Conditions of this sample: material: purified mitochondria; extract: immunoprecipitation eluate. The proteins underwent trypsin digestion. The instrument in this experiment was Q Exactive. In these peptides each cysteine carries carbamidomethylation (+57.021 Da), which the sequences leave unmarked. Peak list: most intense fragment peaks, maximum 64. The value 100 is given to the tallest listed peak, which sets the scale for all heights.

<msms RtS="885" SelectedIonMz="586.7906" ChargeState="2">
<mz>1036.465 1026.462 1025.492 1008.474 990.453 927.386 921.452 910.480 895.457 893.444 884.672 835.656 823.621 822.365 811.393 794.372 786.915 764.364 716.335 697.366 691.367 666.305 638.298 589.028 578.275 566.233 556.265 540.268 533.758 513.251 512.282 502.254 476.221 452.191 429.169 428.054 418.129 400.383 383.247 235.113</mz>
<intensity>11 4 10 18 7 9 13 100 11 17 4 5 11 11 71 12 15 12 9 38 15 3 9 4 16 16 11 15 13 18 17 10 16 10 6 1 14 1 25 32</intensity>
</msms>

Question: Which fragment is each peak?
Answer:
383.247 y_3
512.282 y_4
697.366 y_6
811.393 y_7
910.480 y_8
1025.492 y_9
513.251 y_9^2
476.221 b_4
927.386 b_8
1026.462 b_9
794.372 y_7-NH3
893.444 y_8-NH3
1008.474 y_9-NH3
578.275 precursor-NH3^2
429.169 int NNAE
452.191 int NAEH

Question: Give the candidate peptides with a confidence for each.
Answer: FDVNNAEHVK
Match probability: 0.99
Lower-ranked matches: none

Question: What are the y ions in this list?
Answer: y3, y4, y6, y7, y8 and y9.

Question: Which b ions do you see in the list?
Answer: b4, b8 and b9.

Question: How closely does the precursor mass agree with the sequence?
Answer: We calculate m/z 586.7884, so the error is +3.8 ppm.